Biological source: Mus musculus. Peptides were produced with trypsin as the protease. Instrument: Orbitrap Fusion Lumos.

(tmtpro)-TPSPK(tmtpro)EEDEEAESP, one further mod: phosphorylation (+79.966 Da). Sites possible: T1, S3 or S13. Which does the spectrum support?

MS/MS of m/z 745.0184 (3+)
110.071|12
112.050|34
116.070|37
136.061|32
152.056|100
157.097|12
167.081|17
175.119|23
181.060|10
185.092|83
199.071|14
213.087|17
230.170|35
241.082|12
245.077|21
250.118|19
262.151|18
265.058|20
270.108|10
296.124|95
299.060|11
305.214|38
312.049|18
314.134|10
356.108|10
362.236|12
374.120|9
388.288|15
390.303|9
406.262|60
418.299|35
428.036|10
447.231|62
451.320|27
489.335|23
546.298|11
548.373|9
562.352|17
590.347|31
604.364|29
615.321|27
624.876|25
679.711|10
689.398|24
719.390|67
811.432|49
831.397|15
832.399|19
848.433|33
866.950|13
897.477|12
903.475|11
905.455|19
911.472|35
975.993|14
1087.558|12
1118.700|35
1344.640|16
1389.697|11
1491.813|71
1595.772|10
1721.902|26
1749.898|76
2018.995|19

On the basis of b(3) at 590.347, b(9)++ at 811.432 and b(11)++ at 911.472, the site that fits is S13, not S3. S13, not T1, is consistent with b(1) at 406.262, b(9)++ at 811.432 and b(11)++ at 911.472. S13 is the modified position, so the peptide reads (tmtpro)-TPSPK(tmtpro)EEDEEAES(ph)P.

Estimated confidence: very strong
Labelled peaks:
  116.070 y(1)
  406.262 b(1)
  590.347 b(3)
  624.876 b(6)++
  689.398 b(7)++
  811.432 b(9)++
  911.472 b(11)++
  975.993 b(12)++
  185.092 y(2)-H3PO4
  265.058 y(2)-H2O
  314.134 y(3)-H3PO4
  866.950 b(10)-H2O++
  562.352 a(3)
  356.108 EED-H2O internal
  374.120 EED internal
  903.475 PK(tmtpro)EED internal
  305.214 whole tag